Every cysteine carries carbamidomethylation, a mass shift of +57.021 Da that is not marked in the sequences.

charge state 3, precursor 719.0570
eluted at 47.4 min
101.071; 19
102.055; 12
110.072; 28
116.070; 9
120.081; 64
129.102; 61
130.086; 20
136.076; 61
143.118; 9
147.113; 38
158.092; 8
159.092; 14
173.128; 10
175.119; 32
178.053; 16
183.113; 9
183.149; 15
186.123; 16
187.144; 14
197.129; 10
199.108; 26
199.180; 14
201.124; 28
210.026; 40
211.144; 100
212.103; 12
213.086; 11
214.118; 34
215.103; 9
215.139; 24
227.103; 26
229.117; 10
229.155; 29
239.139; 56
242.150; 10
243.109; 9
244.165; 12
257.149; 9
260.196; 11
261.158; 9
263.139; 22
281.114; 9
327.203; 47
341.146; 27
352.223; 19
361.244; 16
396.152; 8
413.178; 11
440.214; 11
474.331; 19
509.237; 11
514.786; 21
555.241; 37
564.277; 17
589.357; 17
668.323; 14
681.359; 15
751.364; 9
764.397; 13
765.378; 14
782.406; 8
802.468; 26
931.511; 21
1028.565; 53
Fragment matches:
m/z 147.113: y1
m/z 260.196: y2
m/z 361.244: y3
m/z 474.331: y4
m/z 589.357: y5
m/z 802.468: y7
m/z 931.511: y8
m/z 1028.565: y9
m/z 514.786: y9++
m/z 257.149: b2
m/z 129.102: y1-H2O
m/z 130.086: y1-NH3
m/z 239.139: b2-H2O
m/z 352.223: b3-H2O
m/z 681.359: b6-H2O
m/z 782.406: b7-H2O
m/z 116.070: a1
m/z 229.155: a2
m/z 341.146: internal PEN
m/z 440.214: internal PENV
m/z 555.241: internal PENVD
m/z 668.323: internal PENVDI
m/z 101.071: Q immonium
m/z 102.055: E immonium
Likeliest peptide: (ac)-TILSNQTVDIPENVDITLK
ID confidence: 99%
Mass error: +3.3 ppm
Bond coverage: 9 of 18
From protein: Large ribosomal subunit protein uL6 (RPL9, P32969)
Location: 3-21
Species: Homo sapiens
Measured neutral mass: 2154.149 Da

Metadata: Organism(s): Homo sapiens. Experimental condition: material: ejaculated spermatozoa. Protease for the digest: trypsin. For these spectra the fragmentation method was HCD.